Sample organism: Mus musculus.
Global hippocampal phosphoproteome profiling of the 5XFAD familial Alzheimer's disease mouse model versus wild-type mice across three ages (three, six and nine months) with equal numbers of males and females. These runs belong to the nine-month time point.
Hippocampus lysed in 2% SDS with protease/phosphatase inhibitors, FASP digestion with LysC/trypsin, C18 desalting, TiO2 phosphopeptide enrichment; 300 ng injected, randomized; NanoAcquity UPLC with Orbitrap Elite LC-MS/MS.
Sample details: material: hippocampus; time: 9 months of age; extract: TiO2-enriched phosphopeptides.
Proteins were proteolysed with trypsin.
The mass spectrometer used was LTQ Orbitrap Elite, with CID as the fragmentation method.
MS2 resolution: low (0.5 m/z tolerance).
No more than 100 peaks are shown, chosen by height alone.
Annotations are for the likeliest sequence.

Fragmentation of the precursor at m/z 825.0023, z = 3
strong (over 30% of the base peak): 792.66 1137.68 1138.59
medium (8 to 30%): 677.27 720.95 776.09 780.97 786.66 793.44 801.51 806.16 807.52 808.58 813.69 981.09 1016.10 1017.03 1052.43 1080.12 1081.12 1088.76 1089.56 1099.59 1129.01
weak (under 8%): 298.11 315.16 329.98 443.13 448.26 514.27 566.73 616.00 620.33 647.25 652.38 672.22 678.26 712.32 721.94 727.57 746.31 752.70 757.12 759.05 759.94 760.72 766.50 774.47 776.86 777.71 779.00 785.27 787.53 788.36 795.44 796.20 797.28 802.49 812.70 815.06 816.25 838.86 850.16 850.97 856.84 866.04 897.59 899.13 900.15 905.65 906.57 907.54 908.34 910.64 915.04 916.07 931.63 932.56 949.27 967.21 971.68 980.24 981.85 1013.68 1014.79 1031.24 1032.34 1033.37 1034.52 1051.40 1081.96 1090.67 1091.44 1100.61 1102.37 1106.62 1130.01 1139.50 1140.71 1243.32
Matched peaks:
  448.26 y4
  620.33 y6 +GD
  677.27 y7 +G
  806.16 y8 +E
  1102.37 y10 +S[+79.9663]E
  1016.10 y18^2
  1080.12 y20^2 +GA
  1137.68 y21^2 +D
  315.16 b3 +AQD
  443.13 b5 +GA
  514.27 b6 +A
  1033.37 b10
  1099.59 b21^2
  776.09 y14-H2O^2
  1088.76 y21-H3PO4^2
  720.95 y13^2 or b14-H3PO4^2
  801.51 y15-H3PO4^2 or y22^3
  792.66 precursor-H3PO4^3
  678.26 y7+i
  1034.52 b10+i
Candidate: AQDGAAMEMQPLKS[+79.9663]EEGGDGDEK (prob. 99%)
Mods: phosphorylation on S14; Formula: C95H154N27O44PS2; Monoisotopic mass: 2471.9822 Da; Precursor error: +1.2 ppm; Matched intensity: 43%; Cleavages seen: 11 of 22; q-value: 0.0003; Protein's organism: Mus musculus; Order taken from the database: A1-Q2, G4-A5, M7-Q10, P11-K13, S14-E15, G18-D19, G20-D21, E22-K23